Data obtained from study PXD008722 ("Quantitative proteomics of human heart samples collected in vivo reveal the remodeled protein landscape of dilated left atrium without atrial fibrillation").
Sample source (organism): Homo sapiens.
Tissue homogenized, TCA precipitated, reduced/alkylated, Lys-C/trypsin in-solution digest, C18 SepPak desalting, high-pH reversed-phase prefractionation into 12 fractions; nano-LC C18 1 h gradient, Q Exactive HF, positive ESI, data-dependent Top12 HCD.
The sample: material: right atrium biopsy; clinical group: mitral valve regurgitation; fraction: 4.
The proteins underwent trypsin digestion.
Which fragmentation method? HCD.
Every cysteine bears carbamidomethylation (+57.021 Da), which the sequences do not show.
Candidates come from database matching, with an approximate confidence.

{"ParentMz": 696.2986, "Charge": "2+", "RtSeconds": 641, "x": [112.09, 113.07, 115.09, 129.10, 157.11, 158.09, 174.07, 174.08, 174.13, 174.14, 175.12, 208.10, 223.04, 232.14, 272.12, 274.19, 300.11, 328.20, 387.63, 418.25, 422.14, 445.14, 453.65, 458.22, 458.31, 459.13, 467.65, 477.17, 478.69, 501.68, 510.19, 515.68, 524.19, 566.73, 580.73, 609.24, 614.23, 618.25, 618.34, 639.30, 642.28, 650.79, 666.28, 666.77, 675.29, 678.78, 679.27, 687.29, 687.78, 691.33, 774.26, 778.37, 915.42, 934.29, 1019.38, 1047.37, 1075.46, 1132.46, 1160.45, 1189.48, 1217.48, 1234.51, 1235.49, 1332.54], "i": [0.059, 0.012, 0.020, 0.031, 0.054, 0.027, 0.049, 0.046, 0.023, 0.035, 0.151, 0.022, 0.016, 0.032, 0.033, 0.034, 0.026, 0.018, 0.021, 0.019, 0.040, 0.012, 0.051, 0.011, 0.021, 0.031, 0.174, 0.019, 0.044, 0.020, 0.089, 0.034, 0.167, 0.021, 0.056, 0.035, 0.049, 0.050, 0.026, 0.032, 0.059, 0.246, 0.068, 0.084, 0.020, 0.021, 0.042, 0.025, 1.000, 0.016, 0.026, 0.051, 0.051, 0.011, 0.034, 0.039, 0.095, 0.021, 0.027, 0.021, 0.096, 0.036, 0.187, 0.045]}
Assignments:
y_1 +R: 175.12
y_2 +G: 232.14
y_4 +LL: 458.31
y_5 +C: 618.34
y_6 +C: 778.37
y_7 +H: 915.42
y_7 2+: 458.22
y_8 +C: 1075.46
y_9 +C: 1235.49
y_9 2+: 618.25
b_3 +RCC: 477.17
b_4 +H: 614.23
b_5 +C: 774.26
b_5 2+: 387.63
b_6 +C: 934.29
b_6 2+: 467.65
b_7 +L: 1047.37
b_7 2+: 524.19
b_8 +L: 1160.45
b_8 2+: 580.73
b_9 +G: 1217.48
b_9 2+: 609.24
y_1-H2O: 157.11
y_1-NH3: 158.09
y_3-NH3: 328.20
b_2-NH3: 300.11
b_6-NH3 2+: 459.13
b_7-NH3 2+: 515.68
a_7: 1019.38
a_8: 1132.46
a_9: 1189.48
p-H2O 2+: 687.29
p-NH3 2+: 687.78
immonium R-NH3: 112.09
Top candidate: RCCHCCLLGR
ID confidence: secure, 99%
Mods: only the fixed ones
Theoretical neutral mass: 1390.5839 Da
Precursor mass error: -0.9 ppm
Share of listed intensity explained: 68%
Bond coverage: 9 of 9
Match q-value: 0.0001
Source protein: Fibulin-1 (FBLN1, P23142)
Organism: Homo sapiens
Observed mass: 1390.583 Da
Order not shown by the fragments: none